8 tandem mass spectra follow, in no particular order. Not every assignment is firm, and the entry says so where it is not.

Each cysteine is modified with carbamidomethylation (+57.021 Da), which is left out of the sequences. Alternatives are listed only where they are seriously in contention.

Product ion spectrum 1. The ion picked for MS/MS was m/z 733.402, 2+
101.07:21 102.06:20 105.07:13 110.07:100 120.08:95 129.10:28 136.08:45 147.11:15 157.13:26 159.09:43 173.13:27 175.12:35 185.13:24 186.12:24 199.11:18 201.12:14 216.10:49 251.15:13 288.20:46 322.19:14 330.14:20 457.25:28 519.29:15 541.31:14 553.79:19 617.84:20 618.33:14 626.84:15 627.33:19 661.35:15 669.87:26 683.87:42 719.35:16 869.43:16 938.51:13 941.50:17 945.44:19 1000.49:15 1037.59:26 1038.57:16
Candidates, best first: no confident match
Measured neutral mass: 1464.789 Da

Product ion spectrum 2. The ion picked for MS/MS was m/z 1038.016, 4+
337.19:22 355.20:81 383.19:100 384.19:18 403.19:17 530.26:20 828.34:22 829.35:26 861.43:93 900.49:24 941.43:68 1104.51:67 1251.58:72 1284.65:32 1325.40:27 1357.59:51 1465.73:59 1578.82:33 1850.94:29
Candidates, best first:
1) [-17.0265]-QASLFPDEKEDNLLGTTCLIATAVITLFNEPSAEDSKK [0.60]
2) anything else [0.40]
Measured neutral mass: 4148.035 Da
Assigned peaks:
337.19 22 unknown
355.20 81 a4
383.19 100 b4
384.19 18 unknown
403.19 17 unknown
530.26 20 b5
828.34 22 unknown
829.35 26 unknown
861.43 93 y8
900.49 24 unknown
941.43 68 unknown
1104.51 67 y10
1251.58 72 y11
1284.65 32 unknown
1325.40 27 unknown
1357.59 51 b12
1465.73 59 y13
1578.82 33 y14
1850.94 29 unknown

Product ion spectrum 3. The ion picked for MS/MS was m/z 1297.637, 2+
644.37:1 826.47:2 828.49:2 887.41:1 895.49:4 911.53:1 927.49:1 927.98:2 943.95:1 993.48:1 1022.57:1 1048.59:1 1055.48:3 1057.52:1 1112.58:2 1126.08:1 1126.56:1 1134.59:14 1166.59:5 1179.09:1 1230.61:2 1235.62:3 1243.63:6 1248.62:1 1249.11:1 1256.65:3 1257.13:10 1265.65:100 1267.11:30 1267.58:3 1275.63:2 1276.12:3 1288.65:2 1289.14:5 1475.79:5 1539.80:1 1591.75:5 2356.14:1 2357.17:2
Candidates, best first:
1) FDTTFESARPTQTHM[+15.9949]ALVQLER [0.90]
Measured neutral mass: 2593.259 Da
Assigned peaks:
644.37 1 y5
826.47 2 unknown
828.49 2 y7
887.41 1 unknown
895.49 4 y16-64^2
911.53 1 y8-64
927.49 1 y16^2
927.98 2 y16^2 M+1
943.95 1 unknown
993.48 1 unknown
1022.57 1 unknown
1048.59 1 y9-64
1055.48 3 b9
1057.52 1 unknown
1112.58 2 y9
1126.08 1 unknown
1126.56 1 unknown
1134.59 14 y20-64^2
1166.59 5 y20^2
1179.09 1 unknown
1230.61 2 unknown
1235.62 3 unknown
1243.63 6 unknown
1248.62 1 unknown
1249.11 1 unknown
1256.65 3 unknown
1257.13 10 unknown
1265.65 100 unknown
1267.11 30 unknown
1267.58 3 unknown
1275.63 2 unknown
1276.12 3 unknown
1288.65 2 precursor-18^2
1289.14 5 precursor-17^2
1475.79 5 y13-64
1539.80 1 y13
1591.75 5 unknown
2356.14 1 b21-64
2357.17 2 unknown

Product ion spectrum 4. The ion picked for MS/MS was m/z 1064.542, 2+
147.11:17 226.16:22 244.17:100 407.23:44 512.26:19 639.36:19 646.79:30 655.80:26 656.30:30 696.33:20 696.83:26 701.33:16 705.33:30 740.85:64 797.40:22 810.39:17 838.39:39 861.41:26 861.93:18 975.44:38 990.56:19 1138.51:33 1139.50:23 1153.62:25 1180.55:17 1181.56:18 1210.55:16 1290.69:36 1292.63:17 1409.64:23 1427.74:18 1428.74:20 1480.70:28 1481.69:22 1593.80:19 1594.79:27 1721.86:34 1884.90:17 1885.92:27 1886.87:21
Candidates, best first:
1) GCLEQLHHYATVALQYPK [0.99]
Measured neutral mass: 2127.069 Da
Assigned peaks:
147.11 17 y1
226.16 22 y2-18
244.17 100 y2
407.23 44 y3
512.26 19 unknown
639.36 19 unknown
646.79 30 b11-18^2
655.80 26 b11^2
656.30 30 b11^2 M+1
696.33 20 b12-18^2
696.83 26 b12-17^2
701.33 16 b6
705.33 30 b12^2
740.85 64 b13^2
797.40 22 b14^2
810.39 17 a7
838.39 39 b7
861.41 26 unknown
861.93 18 unknown
975.44 38 b8
990.56 19 y9
1138.51 33 b9
1139.50 23 unknown
1153.62 25 y10
1180.55 17 unknown
1181.56 18 unknown
1210.55 16 unknown
1290.69 36 y11
1292.63 17 unknown
1409.64 23 unknown
1427.74 18 y12
1428.74 20 y12 M+1
1480.70 28 b13
1481.69 22 unknown
1593.80 19 b14
1594.79 27 b14 M+1
1721.86 34 b15
1884.90 17 b16
1885.92 27 unknown
1886.87 21 unknown

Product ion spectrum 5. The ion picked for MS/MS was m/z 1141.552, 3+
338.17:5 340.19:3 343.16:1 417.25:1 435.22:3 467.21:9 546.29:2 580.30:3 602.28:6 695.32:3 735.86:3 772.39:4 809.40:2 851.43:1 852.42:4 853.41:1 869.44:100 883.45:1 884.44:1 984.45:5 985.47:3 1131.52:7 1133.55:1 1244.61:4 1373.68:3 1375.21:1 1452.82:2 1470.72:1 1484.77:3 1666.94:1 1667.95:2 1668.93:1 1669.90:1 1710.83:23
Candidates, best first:
1) SVNYAAGLSPYADKGKCGLPEIFDPPEELER [0.90]
Measured neutral mass: 3421.634 Da
Assigned peaks:
338.17 5 y5^2
340.19 3 int(LPE)
343.16 1 unknown
417.25 1 y3
435.22 3 y7^2
467.21 9 unknown
546.29 2 y4
580.30 3 unknown
602.28 6 int(PEIFD)
695.32 3 int(PPEELE)
735.86 3 y12^2
772.39 4 y6
809.40 2 unknown
851.43 1 y7-18
852.42 4 y7-17
853.41 1 unknown
869.44 100 y7
883.45 1 unknown
884.44 1 unknown
984.45 5 y8
985.47 3 unknown
1131.52 7 y9
1133.55 1 unknown
1244.61 4 y10
1373.68 3 y11
1375.21 1 unknown
1452.82 2 unknown
1470.72 1 y12
1484.77 3 unknown
1666.94 1 unknown
1667.95 2 unknown
1668.93 1 unknown
1669.90 1 unknown
1710.83 23 unknown

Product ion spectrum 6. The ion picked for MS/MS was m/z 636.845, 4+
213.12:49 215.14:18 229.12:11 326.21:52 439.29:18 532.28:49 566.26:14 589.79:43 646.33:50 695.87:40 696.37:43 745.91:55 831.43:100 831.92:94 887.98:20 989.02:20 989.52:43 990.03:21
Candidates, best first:
1) [+42.0106]-AVLLETTLGDVVIDLYTEERPR [0.90]
Measured neutral mass: 2543.351 Da
Assigned peaks:
213.12 49 b2
215.14 18 int(TL)
229.12 11 unknown
326.21 52 b3
439.29 18 b4
532.28 49 y8^2
566.26 14 unknown
589.79 43 y9^2
646.33 50 y10^2
695.87 40 y11^2
696.37 43 y11^2 M+1
745.91 55 unknown
831.43 100 y14^2
831.92 94 unknown
887.98 20 y15^2
989.02 20 y17^2
989.52 43 y17^2 M+1
990.03 21 unknown

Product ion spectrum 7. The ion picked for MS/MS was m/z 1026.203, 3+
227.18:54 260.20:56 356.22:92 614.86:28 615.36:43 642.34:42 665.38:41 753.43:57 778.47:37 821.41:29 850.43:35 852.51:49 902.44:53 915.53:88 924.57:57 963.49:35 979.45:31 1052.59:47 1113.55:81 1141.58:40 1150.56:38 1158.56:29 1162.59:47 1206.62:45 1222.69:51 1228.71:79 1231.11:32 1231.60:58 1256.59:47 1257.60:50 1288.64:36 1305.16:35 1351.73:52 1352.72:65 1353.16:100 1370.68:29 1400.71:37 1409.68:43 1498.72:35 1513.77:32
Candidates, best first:
1) LLELFHVCEDLENIEGLHHLYEIIK [0.99]
Measured neutral mass: 3075.587 Da
Assigned peaks:
227.18 54 b2
260.20 56 y2
356.22 92 b3
614.86 28 unknown
615.36 43 unknown
642.34 42 unknown
665.38 41 y5
753.43 57 b6
778.47 37 y6
821.41 29 unknown
850.43 35 unknown
852.51 49 b7
902.44 53 unknown
915.53 88 y7
924.57 57 unknown
963.49 35 unknown
979.45 31 unknown
1052.59 47 y8
1113.55 81 unknown
1141.58 40 b9
1150.56 38 unknown
1158.56 29 unknown
1162.59 47 y19^2
1206.62 45 b20^2
1222.69 51 y10
1228.71 79 unknown
1231.11 32 y20^2
1231.60 58 unknown
1256.59 47 b10
1257.60 50 unknown
1288.64 36 unknown
1305.16 35 unknown
1351.73 52 y11
1352.72 65 unknown
1353.16 100 unknown
1370.68 29 unknown
1400.71 37 b23-17^2
1409.68 43 unknown
1498.72 35 b12
1513.77 32 unknown

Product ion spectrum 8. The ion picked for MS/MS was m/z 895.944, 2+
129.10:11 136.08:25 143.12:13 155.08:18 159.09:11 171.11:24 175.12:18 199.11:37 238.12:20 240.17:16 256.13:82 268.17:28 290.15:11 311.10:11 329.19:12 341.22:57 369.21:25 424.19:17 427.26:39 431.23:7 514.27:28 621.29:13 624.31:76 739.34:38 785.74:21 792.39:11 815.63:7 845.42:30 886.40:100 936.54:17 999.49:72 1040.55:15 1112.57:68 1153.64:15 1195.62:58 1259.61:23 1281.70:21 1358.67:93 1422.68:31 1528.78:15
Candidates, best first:
1) TPGIYM[+15.9949]LIFDNTFSR [0.99]
Measured neutral mass: 1789.873 Da
Assigned peaks:
129.10 11 unknown
136.08 25 imm Y
143.12 13 unknown
155.08 18 int(PG)
159.09 11 unknown
171.11 24 a2
175.12 18 y1
199.11 37 b2
238.12 20 b3-18
240.17 16 unknown
256.13 82 b3
268.17 28 int(PGI)
290.15 11 unknown
311.10 11 int(YM[+15.9949])
329.19 12 unknown
341.22 57 a4
369.21 25 b4
424.19 17 int(IYM[+15.9949])
427.26 39 unknown
431.23 7 int(PGIY)
514.27 28 b5-18
621.29 13 unknown
624.31 76 y5
739.34 38 y6
785.74 21 unknown
792.39 11 b7
815.63 7 unknown
845.42 30 y14^2
886.40 100 y7
936.54 17 unknown
999.49 72 y8
1040.55 15 unknown
1112.57 68 y9
1153.64 15 unknown
1195.62 58 y10-64
1259.61 23 y10
1281.70 21 unknown
1358.67 93 y11-64
1422.68 31 y11
1528.78 15 y13-64

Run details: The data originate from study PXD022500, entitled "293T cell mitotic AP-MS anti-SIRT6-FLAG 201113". Sample organism: Homo sapiens. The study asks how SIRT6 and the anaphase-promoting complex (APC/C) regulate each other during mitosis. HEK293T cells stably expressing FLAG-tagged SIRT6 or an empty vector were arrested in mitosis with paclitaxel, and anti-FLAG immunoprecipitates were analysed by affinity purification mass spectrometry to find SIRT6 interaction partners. Sample conditions: strain: HEK293T; material: cells; treatment: paclitaxel (mitotic arrest); time: mitosis; medium: DMEM with 10% fetal bovine serum; extract: anti-FLAG immunoprecipitation, in-gel digest. Proteins were subjected to digestion with trypsin. Note that the data were acquired on Q Exactive HF with HCD fragmentation.